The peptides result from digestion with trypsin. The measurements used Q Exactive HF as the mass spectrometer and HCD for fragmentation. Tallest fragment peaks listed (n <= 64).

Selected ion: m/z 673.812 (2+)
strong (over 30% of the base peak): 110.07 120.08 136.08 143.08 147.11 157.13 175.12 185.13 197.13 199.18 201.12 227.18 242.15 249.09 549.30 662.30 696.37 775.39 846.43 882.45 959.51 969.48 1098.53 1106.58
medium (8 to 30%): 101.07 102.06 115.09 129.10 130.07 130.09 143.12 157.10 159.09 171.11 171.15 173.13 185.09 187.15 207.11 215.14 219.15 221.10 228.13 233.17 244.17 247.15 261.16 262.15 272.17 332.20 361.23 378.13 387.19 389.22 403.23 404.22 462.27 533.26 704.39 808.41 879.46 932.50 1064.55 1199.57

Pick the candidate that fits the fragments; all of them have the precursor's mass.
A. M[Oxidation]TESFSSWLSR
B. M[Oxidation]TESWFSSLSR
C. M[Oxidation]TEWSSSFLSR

B, namely M[Oxidation]TESWFSSLSR.

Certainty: very strong
What each peak is: 102.06 is immonium E, 120.08 is immonium F, 159.09 is immonium W, 175.12 is y1, 185.09 is b2-CH4SO, 221.10 is a2, 249.09 is b2, 262.15 is y2, 378.13 is b3, 462.27 is y4, 549.30 is y5, 696.37 is y6, 882.45 is y7, 969.48 is y8, 1098.53 is y9, 1199.57 is y10
Another precursor seems to contribute: AAVFLALEEQEK (2+, m/z 674.37): 143.08 is b2, 147.11 is y1, 242.15 is b3, 389.22 is b4, 404.22 is y3, 533.26 is y4, 662.30 is y5, 775.39 is y6, 846.43 is y7, 959.51 is y8, 1106.58 is y9